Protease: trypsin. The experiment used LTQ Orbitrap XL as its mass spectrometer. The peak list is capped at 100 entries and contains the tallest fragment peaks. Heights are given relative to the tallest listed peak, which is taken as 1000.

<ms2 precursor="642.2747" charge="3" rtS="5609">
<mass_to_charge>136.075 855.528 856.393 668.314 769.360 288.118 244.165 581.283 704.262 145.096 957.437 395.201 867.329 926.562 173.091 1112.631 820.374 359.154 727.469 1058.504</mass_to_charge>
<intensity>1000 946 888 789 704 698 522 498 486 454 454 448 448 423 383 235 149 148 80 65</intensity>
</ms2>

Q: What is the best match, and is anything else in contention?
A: {"KC(cam)ENDGYTTSTSWGYR": "very strong"}

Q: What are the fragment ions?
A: [(136.075, "imm Y"), (395.201, "y3"), (581.283, "y4"), (668.314, "y5"), (704.262, "b6"), (769.360, "y6"), (856.393, "y7"), (867.329, "b7"), (957.437, "y8"), (1058.504, "y9")]

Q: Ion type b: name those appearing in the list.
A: b6 and b7.

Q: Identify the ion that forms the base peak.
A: The signal at m/z 136.075 corresponds to imm Y, namely the immonium ion of tyrosine.

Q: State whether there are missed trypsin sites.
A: 1 found, after K1.

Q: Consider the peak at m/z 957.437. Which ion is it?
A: The signal at m/z 957.437 is annotated y8: the last 8 residues (TSTSWGYR), charge 1+.